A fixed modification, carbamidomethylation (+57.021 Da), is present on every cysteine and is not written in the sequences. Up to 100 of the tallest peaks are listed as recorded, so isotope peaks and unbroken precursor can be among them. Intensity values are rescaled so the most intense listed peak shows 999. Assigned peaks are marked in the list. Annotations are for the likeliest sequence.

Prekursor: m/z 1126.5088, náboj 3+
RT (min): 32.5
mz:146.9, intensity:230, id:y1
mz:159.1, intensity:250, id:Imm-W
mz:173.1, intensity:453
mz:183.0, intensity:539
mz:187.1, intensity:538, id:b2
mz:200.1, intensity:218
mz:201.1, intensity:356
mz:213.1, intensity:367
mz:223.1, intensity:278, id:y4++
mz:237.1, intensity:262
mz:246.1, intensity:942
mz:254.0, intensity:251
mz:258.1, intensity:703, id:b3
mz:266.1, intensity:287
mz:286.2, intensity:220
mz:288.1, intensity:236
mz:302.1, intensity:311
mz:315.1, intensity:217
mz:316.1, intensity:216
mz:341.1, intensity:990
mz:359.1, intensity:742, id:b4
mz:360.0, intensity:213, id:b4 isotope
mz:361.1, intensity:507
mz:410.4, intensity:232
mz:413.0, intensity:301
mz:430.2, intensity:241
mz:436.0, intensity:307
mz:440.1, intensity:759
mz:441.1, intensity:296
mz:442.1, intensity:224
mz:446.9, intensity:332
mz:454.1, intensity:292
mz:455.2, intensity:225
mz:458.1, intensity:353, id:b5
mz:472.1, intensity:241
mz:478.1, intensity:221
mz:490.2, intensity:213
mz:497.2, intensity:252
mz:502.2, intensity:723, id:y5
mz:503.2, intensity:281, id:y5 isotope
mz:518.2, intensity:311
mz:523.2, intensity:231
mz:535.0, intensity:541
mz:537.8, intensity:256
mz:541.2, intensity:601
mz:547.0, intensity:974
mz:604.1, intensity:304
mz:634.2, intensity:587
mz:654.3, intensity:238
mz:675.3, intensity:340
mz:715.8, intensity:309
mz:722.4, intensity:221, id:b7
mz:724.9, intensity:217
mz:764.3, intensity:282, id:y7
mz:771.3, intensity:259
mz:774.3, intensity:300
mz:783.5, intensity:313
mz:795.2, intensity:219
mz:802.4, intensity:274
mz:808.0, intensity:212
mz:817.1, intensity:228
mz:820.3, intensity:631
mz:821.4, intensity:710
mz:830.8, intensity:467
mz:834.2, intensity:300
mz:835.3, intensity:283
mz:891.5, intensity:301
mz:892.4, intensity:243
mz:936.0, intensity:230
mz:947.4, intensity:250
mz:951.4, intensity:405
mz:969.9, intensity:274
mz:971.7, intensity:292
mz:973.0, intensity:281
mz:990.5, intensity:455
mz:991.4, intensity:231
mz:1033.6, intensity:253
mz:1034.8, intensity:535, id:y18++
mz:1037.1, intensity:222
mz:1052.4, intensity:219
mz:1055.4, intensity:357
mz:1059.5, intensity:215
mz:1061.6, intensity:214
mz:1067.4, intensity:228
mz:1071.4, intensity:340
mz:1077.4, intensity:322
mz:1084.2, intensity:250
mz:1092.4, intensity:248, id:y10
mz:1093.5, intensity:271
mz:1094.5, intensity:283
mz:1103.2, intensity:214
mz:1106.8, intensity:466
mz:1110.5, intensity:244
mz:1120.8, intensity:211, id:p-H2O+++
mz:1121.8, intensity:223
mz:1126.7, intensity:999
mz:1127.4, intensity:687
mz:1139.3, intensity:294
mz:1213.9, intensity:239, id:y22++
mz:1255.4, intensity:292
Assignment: GEATVTYDDTNAAQSAIEWFDGRDFN[+0.9840]GNAIK
Est. probability: 90%
PTMs: deamidation on N26
Calculated mass: 3376.5120 Da
Matched intensity: 17%
Backbone bonds with an ion: 12 of 30
Species: Drosophila melanogaster

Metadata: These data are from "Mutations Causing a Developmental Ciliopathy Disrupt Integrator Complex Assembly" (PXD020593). Species listed for the study: Drosophila melanogaster and Homo sapiens. Experimental condition: strain: S2. Digested with trypsin. Acquired on Orbitrap Fusion. Fragment tolerance: 0.5 m/z.